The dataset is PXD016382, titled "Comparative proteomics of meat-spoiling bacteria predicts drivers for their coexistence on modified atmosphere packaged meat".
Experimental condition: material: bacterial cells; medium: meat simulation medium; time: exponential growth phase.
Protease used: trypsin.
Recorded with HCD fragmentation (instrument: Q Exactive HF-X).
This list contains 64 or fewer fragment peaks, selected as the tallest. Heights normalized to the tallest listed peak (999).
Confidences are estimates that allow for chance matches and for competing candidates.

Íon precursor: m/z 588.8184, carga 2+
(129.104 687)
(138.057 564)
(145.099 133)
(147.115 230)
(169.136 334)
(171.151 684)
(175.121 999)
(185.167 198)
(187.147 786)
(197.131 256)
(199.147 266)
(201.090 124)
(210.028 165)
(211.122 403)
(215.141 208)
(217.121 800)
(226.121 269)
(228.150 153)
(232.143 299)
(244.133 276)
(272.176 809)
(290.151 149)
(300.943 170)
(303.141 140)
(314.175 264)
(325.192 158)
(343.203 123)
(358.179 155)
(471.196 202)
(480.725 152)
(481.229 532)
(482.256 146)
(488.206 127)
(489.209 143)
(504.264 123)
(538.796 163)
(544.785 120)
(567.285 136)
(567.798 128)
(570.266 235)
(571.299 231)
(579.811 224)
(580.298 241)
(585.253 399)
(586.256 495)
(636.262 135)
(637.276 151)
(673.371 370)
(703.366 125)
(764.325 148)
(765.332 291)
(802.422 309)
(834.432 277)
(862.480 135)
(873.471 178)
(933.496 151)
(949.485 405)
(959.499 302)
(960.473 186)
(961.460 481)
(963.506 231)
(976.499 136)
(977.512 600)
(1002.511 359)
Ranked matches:
  ARFEAQVAER - very strong
Modifications: none
Monoisotopic mass: 1175.6047 Da
Mass error: +14.9 ppm
Backbone bonds with an ion: 6 of 9
Residues the ladder does not order: A1-R2, F3-E4, A5-Q6
Labelled peaks:
- y1, 175.121
- b2-NH3, 211.122
- b2, 228.150
- y3-NH3, 358.179
- b4, 504.264
- y9-NH3++, 544.785
- precursor-H2O++, 579.811
- precursor-NH3++, 580.298
- y6, 673.371
- b6, 703.366
- b7, 802.422
- b8, 873.471
- y8, 949.485
- b9, 1002.511